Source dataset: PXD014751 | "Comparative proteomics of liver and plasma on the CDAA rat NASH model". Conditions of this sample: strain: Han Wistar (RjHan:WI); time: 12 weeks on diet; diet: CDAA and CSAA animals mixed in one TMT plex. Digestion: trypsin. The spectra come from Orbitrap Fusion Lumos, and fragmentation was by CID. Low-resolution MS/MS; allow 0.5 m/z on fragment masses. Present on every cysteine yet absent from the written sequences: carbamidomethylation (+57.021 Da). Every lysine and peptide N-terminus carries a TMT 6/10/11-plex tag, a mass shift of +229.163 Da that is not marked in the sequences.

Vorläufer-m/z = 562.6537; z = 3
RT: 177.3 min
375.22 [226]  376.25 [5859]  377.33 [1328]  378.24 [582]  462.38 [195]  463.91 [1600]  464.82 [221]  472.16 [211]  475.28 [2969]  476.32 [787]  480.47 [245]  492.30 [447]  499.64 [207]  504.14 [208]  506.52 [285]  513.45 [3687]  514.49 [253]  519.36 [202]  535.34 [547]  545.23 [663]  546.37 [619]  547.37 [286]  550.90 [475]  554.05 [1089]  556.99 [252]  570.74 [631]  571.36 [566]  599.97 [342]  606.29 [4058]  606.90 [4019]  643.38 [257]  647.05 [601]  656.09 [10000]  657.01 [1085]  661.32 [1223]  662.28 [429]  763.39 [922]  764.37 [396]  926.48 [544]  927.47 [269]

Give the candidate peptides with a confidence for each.
1. DFATVYVDAVK - almost certain, 99%

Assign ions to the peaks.
y1 376.25 | y2 475.28 | y4 661.32 | b2 492.30 | b5 763.39 | b6 926.48 | b6 2+ 463.91 | b7 2+ 513.45 | b8 2+ 570.74 | b9 2+ 606.29 | b10 2+ 656.09 | y4-H2O 643.38 | y8-NH3 2+ 554.05 | b3-H2O 545.23 | a3 535.34 | y1 13C 377.33 | y2 13C 476.32 | y4 13C 662.28 | b5 13C 764.37 | b6 13C 927.47

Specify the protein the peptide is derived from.
Apolipoprotein A-I (Apoa1, P04639), residues 36 to 46.

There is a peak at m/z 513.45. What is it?
mz=513.45; ion=b7 2+; description=the first 7 residues (DFATVYV), charge 2+